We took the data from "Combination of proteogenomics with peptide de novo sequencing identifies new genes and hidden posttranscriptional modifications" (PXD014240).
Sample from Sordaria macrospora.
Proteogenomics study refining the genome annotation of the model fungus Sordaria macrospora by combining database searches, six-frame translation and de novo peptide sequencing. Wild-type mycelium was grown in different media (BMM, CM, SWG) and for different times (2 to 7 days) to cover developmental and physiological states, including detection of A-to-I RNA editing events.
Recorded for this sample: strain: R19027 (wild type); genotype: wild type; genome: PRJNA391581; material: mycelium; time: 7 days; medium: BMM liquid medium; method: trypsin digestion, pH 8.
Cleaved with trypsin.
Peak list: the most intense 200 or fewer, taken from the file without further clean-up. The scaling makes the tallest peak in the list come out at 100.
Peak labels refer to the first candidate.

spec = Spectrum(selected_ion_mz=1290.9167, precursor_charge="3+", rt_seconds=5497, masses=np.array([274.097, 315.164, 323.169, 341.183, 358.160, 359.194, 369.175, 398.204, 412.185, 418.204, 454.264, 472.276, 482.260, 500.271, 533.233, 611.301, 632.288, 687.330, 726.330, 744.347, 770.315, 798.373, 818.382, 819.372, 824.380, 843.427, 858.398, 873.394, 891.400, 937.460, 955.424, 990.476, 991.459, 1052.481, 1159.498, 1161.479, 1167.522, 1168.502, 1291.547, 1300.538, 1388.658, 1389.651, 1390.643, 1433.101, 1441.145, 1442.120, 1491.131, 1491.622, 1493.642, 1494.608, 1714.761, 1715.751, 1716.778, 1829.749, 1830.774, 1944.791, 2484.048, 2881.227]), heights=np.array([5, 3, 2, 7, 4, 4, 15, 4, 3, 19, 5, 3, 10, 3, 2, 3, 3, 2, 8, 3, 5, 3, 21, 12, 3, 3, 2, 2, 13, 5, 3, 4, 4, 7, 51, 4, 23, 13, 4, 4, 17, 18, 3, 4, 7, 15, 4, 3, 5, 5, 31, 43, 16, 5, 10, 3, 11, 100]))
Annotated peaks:
ion	m/z
y3 +QDR	418.204
y4 +D	533.233
y5 +V	632.288
y6 +W	818.382
y9 +PED	1159.498
y11 +TK	1388.658
y14 +PND	1714.761
y16 +DD	1944.791
y21	2484.048
y25	2881.227
y25^2	1441.145
b3 +EGS	274.097
b5 +LL	500.271
b7 +ED	744.347
b8 +F	891.400
b9 +V	990.476
b4-H2O	369.175
b5-H2O	482.260
b6-H2O	611.301
b7-H2O	726.330
b8-H2O	873.394
a5	472.276
internal LED	358.160
internal PSVN	398.204
internal NPEA	412.185
y11 isotope	1389.651
y14 isotope	1715.751
Proposed sequence: EGSLLEDFVPSVNPEAEIDDPNDTKPEDWVDQDR (prob. 90%)
Precursor mass error: -2.8 ppm
Cleavages seen: 14 of 33
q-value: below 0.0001
Protein match: Calcium-binding protein cnx1 (SMACR_04852, A0A8S8ZU24)
Protein positions: 247-280